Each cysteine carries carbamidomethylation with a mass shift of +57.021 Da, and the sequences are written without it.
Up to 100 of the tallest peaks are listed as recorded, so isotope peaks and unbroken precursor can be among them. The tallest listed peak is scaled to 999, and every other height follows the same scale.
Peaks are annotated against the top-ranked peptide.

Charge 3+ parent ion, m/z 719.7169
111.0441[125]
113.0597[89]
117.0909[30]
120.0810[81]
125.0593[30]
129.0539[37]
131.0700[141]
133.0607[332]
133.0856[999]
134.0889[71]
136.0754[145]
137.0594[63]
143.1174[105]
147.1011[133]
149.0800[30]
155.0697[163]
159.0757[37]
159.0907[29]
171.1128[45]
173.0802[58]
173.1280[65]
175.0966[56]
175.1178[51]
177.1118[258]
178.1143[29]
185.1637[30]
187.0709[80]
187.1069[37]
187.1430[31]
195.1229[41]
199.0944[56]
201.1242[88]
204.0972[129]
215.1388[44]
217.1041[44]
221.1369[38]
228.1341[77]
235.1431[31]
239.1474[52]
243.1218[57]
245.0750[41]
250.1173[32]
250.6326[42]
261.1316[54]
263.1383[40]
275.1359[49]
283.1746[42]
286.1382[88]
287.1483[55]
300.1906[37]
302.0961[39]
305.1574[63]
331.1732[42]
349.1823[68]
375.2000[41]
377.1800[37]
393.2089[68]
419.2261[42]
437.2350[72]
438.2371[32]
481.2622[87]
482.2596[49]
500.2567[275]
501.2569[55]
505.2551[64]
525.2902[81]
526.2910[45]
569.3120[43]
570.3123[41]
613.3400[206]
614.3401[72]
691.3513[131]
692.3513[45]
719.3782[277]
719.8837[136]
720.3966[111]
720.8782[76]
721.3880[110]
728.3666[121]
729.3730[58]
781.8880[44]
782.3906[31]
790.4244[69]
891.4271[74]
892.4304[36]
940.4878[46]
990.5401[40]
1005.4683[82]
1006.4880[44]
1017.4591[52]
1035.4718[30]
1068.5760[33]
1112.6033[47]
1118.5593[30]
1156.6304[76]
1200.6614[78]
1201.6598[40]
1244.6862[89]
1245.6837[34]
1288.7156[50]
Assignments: y4 (500.2567), y5 (613.3400), imm. Y (136.0754), y6 (728.3666), a2 (143.1174), b3 (286.1382), y8 (1005.4683), y7 (891.4271), y5 M+1 (614.3401), y6 M+1 (729.3730), y4 M+1 (501.2569), y1 (175.1178), b2 (171.1128), y4 2+ (250.6326), y7 M+1 (892.4304), y9 (1118.5593)
Shortlist:
  GIDVQQVSLVINYDLPNNR (confidence 99%)
Modified residues: none
Precursor error: +2.9 ppm
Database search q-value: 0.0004
Residues the ladder does not order: G1-I2, V4-V10, P16-N18

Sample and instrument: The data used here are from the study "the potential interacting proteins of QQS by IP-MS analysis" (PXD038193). Derived from Arabidopsis thaliana. Sample details: material: anthers; time: flower stage 12-15; genotype: QQS overexpression (35S:QQS-GFP); extract: anti-GFP immunoprecipitation. enzyme=trypsin. For these measurements the instrument was LTQ and fragmentation was done by HCD.